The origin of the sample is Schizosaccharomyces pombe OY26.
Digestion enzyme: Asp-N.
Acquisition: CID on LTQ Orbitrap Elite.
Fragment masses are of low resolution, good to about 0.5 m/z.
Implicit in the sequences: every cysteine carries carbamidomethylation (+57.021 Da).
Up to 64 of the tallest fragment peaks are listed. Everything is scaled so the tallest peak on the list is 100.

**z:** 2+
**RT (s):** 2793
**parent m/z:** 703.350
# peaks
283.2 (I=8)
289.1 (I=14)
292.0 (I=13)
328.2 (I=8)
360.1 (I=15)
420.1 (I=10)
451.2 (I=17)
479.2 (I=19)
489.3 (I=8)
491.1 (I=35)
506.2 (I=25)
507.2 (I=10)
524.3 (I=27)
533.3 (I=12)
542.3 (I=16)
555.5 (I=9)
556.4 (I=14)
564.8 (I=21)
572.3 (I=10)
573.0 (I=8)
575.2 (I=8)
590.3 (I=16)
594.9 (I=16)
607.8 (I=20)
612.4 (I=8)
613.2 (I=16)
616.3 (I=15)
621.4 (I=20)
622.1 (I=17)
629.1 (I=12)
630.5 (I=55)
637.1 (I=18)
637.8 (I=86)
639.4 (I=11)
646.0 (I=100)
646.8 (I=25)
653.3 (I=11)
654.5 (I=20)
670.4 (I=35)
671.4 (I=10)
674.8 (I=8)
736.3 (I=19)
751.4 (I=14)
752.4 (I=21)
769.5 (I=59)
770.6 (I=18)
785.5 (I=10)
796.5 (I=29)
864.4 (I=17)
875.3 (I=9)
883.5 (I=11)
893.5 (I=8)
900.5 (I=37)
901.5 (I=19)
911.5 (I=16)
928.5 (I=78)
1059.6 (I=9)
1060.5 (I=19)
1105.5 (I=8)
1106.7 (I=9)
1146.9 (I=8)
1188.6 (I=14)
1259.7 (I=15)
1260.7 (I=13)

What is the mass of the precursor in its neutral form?
Taking the proton mass 1.00728 off the m/z and then multiplying by 2 gives 1404.685 Da.

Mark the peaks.
* 283.2 = b3-H2O
* 328.2 = y3-H2O
* 506.2 = y4
* 507.2 = y4 iso1
* 524.3 = b5-H2O
* 542.3 = b5
* 594.9 = b10++
* 630.5 = b11++
* 637.1 = y5
* 646.0 = y11++
* 653.3 = b6-NH3
* 670.4 = b6
* 671.4 = b6 iso1
* 736.3 = y6
* 751.4 = b7-H2O
* 752.4 = b7-NH3
* 769.5 = b7
* 770.6 = b7 iso1
* 864.4 = y7
* 883.5 = b8-NH3
* 900.5 = b8
* 901.5 = b8 iso1
* 1060.5 = b9
* 1105.5 = y9
* 1188.6 = b10
* 1259.7 = b11
* 1260.7 = b11 iso1

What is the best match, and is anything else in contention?
DGKKLQVMCQAQ - very high

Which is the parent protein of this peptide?
Lysine--tRNA ligase, cytoplasmic (krs1, Q9UUE6), residues 150 to 161.

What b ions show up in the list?
b5, b6, b7, b8, b9, b10 and b11.

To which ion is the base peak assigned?
m/z 646.0 = y11++; the last 11 residues (GKKLQVMCQAQ), charge 2+.

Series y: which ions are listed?
y4, y5, y6, y7, y9 and y11.